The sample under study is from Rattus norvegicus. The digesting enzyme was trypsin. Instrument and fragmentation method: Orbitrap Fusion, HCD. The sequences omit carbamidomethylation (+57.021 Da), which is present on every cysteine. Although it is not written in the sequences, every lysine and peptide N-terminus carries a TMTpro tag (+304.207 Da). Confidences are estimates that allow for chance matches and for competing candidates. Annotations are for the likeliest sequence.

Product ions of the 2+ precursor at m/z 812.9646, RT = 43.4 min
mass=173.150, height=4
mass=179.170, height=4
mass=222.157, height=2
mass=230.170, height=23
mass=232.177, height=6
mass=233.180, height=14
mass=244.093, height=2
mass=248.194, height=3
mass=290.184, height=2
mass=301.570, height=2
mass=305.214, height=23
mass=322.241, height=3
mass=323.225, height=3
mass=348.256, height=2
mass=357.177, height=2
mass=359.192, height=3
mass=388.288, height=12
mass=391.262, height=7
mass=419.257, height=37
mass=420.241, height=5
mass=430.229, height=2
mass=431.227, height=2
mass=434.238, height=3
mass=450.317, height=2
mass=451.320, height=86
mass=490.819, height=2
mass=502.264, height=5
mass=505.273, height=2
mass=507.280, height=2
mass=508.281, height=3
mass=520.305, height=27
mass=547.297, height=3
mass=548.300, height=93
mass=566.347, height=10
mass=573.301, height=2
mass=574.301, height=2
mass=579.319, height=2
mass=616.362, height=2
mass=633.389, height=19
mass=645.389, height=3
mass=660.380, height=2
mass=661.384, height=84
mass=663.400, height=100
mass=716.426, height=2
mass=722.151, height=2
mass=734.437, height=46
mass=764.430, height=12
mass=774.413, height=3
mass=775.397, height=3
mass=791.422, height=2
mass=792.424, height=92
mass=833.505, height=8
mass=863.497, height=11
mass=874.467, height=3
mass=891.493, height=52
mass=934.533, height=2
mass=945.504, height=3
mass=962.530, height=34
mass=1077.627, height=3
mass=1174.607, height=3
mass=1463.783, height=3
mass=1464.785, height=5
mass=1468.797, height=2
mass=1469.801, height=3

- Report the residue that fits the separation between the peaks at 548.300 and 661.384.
  Delta = 113.084; match: leucine or isoleucine (L/I) (residue mass 113.084).

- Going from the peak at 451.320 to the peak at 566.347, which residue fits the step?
  Here the gap is 115.027, a match for aspartate (D) with its residue mass of 115.027.

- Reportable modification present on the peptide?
  The answer is no.

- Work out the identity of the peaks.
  [(451.32, "y(1) +K"), (566.35, "y(2) +D"), (663.40, "y(3) +P"), (734.44, "y(4) +A"), (833.51, "y(5) +V"), (1077.63, "y(7) +IM"), (419.26, "b(1) +N"), (548.30, "b(2) +E"), (661.38, "b(3) +I"), (792.42, "b(4) +M"), (891.49, "b(5) +V"), (962.53, "b(6) +A"), (1174.61, "b(8) +PD"), (645.39, "y(3)-H2O"), (716.43, "y(4)-H2O"), (774.41, "b(4)-H2O"), (775.40, "b(4)-NH3"), (874.47, "b(5)-NH3"), (945.50, "b(6)-NH3"), (391.26, "a(1)"), (520.31, "a(2)"), (633.39, "a(3)"), (764.43, "a(4)"), (863.50, "a(5)"), (934.53, "a(6)"), (305.21, "whole tag")]

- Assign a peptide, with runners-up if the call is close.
  NEIMVAPDK 99%